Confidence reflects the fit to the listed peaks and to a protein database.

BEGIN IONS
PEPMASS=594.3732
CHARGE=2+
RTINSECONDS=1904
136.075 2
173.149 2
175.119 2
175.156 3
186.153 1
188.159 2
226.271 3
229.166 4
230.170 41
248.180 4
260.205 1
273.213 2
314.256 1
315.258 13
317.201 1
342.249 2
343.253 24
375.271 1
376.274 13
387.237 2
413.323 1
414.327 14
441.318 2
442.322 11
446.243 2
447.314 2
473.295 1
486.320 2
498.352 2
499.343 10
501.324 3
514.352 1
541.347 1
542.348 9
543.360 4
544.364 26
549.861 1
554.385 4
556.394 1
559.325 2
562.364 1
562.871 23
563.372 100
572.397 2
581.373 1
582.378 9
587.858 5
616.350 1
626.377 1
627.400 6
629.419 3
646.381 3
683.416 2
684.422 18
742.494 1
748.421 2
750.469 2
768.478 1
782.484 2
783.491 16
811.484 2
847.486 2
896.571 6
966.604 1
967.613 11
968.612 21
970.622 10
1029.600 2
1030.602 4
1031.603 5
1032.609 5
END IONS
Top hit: (+229.16)-SELGPVK(+229.16)
Probability: 90%
Modifications: a TMT 6/10/11-plex tag on the N-terminus and a TMT 6/10/11-plex tag on K7
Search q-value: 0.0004
Annotation: 376.274 = y1; 572.397 = y3; 629.419 = y4; 742.494 = y5; 317.201 = b1; 446.243 = b2; 559.325 = b3; 616.350 = b4; 554.385 = y3-H2O; 230.170 = cleaved tag

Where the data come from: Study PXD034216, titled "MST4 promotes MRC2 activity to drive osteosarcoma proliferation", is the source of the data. Sample from Homo sapiens. Recorded for this sample: strain: SaOS-2; material: osteosarcoma cells; tmt mix: MST4 overexpression and empty vector control, three replicates each. The digestion used trypsin. Instrument and fragmentation method: Orbitrap Fusion, HCD.